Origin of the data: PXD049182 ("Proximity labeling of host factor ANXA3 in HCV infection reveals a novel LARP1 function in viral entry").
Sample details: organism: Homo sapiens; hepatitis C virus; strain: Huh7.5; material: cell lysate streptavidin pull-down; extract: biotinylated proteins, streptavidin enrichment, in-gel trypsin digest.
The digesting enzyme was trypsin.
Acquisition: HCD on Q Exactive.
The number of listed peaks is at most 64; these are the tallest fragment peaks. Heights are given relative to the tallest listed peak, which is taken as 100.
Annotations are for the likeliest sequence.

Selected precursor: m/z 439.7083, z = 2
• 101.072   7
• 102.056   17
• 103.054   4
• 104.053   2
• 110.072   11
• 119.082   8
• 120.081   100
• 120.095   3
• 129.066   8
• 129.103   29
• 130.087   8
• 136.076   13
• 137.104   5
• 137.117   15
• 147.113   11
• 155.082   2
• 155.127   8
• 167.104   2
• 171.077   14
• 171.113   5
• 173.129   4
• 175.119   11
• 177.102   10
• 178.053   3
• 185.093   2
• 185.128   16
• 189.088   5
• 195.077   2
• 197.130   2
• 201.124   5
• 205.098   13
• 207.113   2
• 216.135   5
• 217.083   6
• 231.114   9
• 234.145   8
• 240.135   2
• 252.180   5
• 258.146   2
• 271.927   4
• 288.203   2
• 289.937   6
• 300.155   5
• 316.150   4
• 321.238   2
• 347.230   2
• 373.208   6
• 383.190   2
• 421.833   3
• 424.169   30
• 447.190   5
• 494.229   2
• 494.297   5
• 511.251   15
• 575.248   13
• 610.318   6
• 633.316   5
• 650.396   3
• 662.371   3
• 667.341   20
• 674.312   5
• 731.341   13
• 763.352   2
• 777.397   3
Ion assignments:
185.128 → y1
300.155 → y2
447.190 → y3
575.248 → y4
674.312 → y5
731.341 → y6
205.098 → b2
383.190 → y3-CH4SO
511.251 → y4-CH4SO
610.318 → y5-CH4SO
667.341 → y6-CH4SO
177.102 → a2
101.072 → immonium Q
104.053 → immonium M
120.081 → immonium F
Match: FGVQM(ox)DR(+10) (secure, 99%)
Modifications: oxidation on M5 and a heavy SILAC label on R7
Molecular formula: C30[13C]6H57N7[15N]4O12S
Theoretical neutral mass: 877.3992 Da
Precursor error: +3.3 ppm
Share of listed intensity explained: 42%
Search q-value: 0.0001
Neutral mass: 877.402 Da
Residues the ladder does not order: none